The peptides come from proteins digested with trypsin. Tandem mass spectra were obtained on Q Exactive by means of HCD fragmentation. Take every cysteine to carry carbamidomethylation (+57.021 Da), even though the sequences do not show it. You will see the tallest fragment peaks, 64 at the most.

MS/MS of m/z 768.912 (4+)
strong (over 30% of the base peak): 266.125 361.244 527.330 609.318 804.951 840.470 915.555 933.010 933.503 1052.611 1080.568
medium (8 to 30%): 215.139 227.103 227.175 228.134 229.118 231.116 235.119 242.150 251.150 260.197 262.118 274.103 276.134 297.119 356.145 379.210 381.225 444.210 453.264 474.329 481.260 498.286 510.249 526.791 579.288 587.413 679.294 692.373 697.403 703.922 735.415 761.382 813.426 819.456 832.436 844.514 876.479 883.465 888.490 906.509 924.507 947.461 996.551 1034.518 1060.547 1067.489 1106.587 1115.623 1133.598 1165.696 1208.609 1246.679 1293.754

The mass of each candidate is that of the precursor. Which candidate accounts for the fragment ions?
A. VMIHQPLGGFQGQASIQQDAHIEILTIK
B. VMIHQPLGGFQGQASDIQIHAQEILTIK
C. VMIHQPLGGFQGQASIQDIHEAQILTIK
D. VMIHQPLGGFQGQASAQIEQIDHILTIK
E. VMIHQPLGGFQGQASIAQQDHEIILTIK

Best fit: B
Match counts for b and y ions: 15 for A, 20 for B, 18 for C, 15 for D and 15 for E.

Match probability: 99%
Labelled peaks:
  260.197 y2
  361.244 y3
  474.329 y4
  587.413 y5
  844.514 y7
  915.555 y8
  1052.611 y9
  1165.696 y10
  1293.754 y11
  703.922 y12²⁺
  804.951 y14²⁺
  840.470 y15²⁺
  933.010 y17²⁺
  231.116 b2
  481.260 b4
  609.318 b5
  819.456 b7
  876.479 b8
  933.503 b9
  1080.568 b10
  453.264 a4
  215.139 internal-LT
  227.175 internal-IL
  228.134 internal-LGG
  229.118 internal-DI
  242.150 internal-IQ
  251.150 internal-IH
  262.118 internal-GGF
  266.125 internal-HQ
  274.103 internal-ASD
  276.134 internal-FQ
  379.210 internal-IHQ
  444.210 internal-SDIQ
  510.249 internal-MIHQ
Likely co-fragmented peptide: GITNLHVPSDVIIDASM[+15.9949]PAALR, 3+, precursor 769.41. Ions: y5 527.330, b7 735.415, y8 832.436, y9 947.461, y10 1060.547, b11 1133.598, b12 1246.679